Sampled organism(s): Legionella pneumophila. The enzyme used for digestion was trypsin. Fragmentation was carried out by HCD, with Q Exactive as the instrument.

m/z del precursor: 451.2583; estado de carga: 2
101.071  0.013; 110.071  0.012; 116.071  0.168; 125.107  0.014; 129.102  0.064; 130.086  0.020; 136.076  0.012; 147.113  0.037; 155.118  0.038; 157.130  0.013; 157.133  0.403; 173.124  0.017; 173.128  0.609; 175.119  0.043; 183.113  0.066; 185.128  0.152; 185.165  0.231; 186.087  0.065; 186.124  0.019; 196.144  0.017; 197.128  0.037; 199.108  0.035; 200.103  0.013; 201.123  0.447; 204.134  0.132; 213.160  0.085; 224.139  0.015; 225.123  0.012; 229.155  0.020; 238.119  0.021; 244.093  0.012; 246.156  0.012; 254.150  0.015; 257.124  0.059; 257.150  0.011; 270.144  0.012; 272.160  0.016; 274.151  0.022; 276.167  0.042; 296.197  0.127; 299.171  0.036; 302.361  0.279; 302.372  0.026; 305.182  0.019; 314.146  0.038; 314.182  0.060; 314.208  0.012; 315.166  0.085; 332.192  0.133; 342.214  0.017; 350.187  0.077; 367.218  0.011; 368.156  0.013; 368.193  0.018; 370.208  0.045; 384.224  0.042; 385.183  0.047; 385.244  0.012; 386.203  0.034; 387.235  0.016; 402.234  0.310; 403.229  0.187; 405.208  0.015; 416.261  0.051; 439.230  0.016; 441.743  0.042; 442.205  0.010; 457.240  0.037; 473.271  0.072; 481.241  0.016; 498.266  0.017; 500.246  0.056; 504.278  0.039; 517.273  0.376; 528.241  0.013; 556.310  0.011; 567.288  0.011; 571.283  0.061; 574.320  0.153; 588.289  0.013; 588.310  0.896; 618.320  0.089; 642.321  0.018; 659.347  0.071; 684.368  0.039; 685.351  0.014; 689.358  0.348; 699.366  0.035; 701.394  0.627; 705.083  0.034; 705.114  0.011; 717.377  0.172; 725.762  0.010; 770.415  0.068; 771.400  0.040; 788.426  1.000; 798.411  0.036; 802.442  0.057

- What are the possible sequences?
  ISIANAQGK
Confidence: secure

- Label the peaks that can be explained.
  101.07 imm Q, 129.10 y1-H2O, 130.09 y1-NH3, 147.11 y1, 157.13 internal IA-CO, 173.13 a2, 183.11 b2-H2O, 185.13 internal IA, 186.09 internal AN, 186.12 y2-H2O, 200.10 internal AQ, 201.12 b2, 204.13 y2, 254.15 internal SIA-H2O, 257.12 internal ANA, 272.16 internal SIA, 296.20 b3-H2O, 299.17 internal IAN, 314.15 internal NAQ, 314.18 y3-H2O, 314.21 b3, 315.17 y3-NH3, 332.19 y3, 370.21 internal IANA, 385.18 internal ANAQ, 385.24 b4, 386.20 y4-NH3, 403.23 y4, 500.25 y5-NH3, 517.27 y5, 571.28 y6-NH3, 588.31 y6, 684.37 y7-NH3, 701.39 y7, 770.42 y8-H2O, 771.40 y8-NH3, 788.43 y8

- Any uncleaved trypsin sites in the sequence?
  Zero missed sites.